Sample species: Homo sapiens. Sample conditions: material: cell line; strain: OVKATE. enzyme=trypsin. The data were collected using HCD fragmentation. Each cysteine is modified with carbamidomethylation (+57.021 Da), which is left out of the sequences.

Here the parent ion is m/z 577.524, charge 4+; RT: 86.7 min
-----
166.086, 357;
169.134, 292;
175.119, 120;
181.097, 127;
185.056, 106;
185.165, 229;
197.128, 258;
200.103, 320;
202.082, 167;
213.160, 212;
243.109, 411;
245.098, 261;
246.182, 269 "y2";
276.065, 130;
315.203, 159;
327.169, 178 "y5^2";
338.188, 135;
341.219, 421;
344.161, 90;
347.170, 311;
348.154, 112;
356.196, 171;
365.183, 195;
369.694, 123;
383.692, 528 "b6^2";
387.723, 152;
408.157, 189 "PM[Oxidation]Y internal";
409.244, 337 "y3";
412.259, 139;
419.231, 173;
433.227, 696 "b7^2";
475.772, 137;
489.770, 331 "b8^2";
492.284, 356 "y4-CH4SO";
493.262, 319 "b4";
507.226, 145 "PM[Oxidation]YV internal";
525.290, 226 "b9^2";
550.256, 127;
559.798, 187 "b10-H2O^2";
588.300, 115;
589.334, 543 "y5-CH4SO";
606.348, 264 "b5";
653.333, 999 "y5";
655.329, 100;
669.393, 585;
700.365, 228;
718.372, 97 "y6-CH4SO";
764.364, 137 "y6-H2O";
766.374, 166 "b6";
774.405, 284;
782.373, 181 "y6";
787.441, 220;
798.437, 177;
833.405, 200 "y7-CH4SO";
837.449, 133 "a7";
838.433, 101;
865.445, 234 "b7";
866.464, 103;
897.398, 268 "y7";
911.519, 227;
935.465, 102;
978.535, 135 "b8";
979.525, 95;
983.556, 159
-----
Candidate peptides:
* RQAHLCVLASNCDEPM[Oxidation]YVK: secure, 99%
Calculated monoisotopic mass: 2306.0606 Da
Bonds covered: 11 of 18
From protein: Small ribosomal subunit protein eS12 (RPS12, P25398)
Protein positions: 45-63
Species: Homo sapiens